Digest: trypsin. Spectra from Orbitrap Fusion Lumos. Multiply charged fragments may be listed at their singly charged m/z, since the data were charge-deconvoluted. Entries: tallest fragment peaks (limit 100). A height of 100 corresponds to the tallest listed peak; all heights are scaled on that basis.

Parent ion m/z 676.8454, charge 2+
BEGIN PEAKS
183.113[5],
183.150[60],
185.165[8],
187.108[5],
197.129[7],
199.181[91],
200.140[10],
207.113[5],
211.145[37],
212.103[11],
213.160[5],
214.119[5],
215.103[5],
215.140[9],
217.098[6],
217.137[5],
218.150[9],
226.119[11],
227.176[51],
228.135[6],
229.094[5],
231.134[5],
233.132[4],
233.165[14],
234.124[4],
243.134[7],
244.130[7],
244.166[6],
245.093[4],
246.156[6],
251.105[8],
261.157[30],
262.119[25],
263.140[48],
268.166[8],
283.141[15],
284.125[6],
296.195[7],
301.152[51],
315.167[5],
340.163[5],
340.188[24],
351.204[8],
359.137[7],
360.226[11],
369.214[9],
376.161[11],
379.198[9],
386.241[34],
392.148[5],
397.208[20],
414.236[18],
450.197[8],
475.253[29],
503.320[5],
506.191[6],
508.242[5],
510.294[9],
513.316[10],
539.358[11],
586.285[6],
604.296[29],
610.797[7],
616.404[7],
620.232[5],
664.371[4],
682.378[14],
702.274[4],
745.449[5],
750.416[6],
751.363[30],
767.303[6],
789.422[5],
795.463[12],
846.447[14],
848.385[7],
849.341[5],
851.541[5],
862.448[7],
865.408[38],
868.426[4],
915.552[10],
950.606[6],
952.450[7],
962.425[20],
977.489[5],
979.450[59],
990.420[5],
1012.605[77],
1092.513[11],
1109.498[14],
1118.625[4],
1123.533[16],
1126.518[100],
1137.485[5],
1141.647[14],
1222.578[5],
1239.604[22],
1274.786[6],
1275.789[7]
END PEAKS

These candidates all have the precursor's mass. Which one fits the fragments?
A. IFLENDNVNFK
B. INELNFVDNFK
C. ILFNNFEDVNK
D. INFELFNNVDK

The peptide is ILFNNFEDVNK (C). Ion matches (b and y): 4 for A, 2 for B, 10 for C and 3 for D.

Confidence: high
Matched peaks: y2 +NK 261.157; y3 +V 360.226; y4 +D 475.253; y5 +E 604.296; y6 +F 751.363; y7 +N 865.408; y8 +N 979.450; y9 +F 1126.518; y10 +L 1239.604; b2 +IL 227.176; y2-NH3 244.130; y5-H2O 586.285; y7-NH3 848.385; y8-NH3 962.425; y9-NH3 1109.498; y10-NH3 1222.578; a2 199.181; internal FNN 376.161; internal FED 392.148; internal NFED 506.191